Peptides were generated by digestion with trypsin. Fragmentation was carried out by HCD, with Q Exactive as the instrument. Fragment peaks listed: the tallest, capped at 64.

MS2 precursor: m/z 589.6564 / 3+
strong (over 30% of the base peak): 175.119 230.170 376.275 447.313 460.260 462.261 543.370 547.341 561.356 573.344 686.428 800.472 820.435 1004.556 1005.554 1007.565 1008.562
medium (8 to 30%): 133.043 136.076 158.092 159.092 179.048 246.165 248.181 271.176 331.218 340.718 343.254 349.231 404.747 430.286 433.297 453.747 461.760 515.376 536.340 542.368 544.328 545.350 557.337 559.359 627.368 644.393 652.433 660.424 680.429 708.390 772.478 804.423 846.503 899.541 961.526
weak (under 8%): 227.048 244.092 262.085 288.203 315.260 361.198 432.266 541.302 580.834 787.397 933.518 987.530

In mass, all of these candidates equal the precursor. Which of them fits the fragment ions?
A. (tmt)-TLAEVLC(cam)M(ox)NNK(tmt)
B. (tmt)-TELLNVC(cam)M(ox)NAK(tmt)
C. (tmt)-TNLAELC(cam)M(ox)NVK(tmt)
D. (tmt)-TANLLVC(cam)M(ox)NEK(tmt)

B, that is, (tmt)-TELLNVC(cam)M(ox)NAK(tmt).

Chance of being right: 99%
Ions assigned:
ion	m/z
b_3	573.344
intact tag	230.170
b_5	800.472
y_1	376.275
b_4	686.428
b_2	460.260
y_3	561.356
y_2	447.313
y_2-NH3	430.286
y_4-CH4SO	644.393
y_5-CH4SO	804.423
b_1	331.218
imm. C(cam)	133.043
a_3	545.350
a_5	772.478
b_6	899.541
y_4	708.390
y_3-NH3	544.328
a_2	432.266